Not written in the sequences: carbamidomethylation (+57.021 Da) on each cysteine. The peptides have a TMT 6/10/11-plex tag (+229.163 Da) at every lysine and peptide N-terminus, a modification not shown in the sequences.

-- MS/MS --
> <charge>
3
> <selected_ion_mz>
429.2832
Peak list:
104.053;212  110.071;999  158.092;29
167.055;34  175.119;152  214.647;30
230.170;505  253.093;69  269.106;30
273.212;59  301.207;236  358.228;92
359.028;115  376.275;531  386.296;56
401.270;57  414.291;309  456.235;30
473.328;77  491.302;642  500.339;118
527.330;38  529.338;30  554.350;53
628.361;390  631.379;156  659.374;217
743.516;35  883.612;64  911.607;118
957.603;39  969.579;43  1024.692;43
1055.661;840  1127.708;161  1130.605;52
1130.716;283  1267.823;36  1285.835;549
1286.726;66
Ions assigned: 158.09 y1-NH3, 175.12 y1, 230.17 tag ion, 743.52 b3, 883.61 a5, 911.61 b5, 957.60 y7, 1024.69 b6, 1285.84 parent
Candidate peptides:
  VKGPALSR [0.90]
Theoretical neutral mass: 1284.8284 Da | Matched intensity: 20% | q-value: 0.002 | Protein: Gamma-interferon-inducible protein 16 (IFI16, Q16666) | Protein positions: 89-96 | Species: Homo sapiens

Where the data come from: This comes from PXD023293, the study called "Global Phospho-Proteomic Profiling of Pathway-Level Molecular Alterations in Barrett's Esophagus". Sample from Homo sapiens. Sample conditions: material: esophageal biopsy; multiplexed: Barrett's esophagus, paired adjacent normal and non-Barrett's control biopsies. The protease here was trypsin. Acquisition instrument: Q Exactive HF-X. Peaks come from MaxQuant's processed lists, in which most multiply charged fragments are given as 1+.